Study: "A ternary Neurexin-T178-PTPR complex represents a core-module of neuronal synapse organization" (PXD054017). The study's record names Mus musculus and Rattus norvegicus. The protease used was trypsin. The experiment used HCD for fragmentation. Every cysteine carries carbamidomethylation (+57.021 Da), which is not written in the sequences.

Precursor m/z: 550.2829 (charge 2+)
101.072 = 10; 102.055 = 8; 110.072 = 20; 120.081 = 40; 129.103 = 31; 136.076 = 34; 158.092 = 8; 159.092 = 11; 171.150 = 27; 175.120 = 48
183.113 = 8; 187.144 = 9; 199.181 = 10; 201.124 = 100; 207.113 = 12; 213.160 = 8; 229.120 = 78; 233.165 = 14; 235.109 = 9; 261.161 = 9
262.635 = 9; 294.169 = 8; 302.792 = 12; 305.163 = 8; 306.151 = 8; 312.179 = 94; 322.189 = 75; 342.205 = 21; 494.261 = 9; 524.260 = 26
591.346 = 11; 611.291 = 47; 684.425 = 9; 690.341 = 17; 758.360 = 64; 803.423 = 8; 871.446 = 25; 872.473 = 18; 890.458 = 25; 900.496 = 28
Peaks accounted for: [(175.120, "y1"), (312.179, "y2"), (524.260, "y4"), (262.635, "y4^2"), (611.291, "y5"), (306.151, "y5^2"), (758.360, "y6"), (871.446, "y7"), (229.120, "b2"), (342.205, "b3"), (158.092, "y1-17"), (294.169, "y2-18"), (201.124, "a2"), (207.113, "internal FS-28"), (233.165, "internal LF-28"), (235.109, "internal FS"), (261.161, "internal LF"), (110.072, "imm. H"), (120.081, "imm. F")]
Match: DLLFSPDHR (99%)
Modifications: none | Elemental formula: C49H74N14O15 | Calculated monoisotopic mass: 1098.5458 Da | Precursor error: +4.9 ppm | Bond coverage: 6 of 8 | Measured neutral mass: 1098.551 Da | Residues the ladder does not order: D1-L2, P6-D7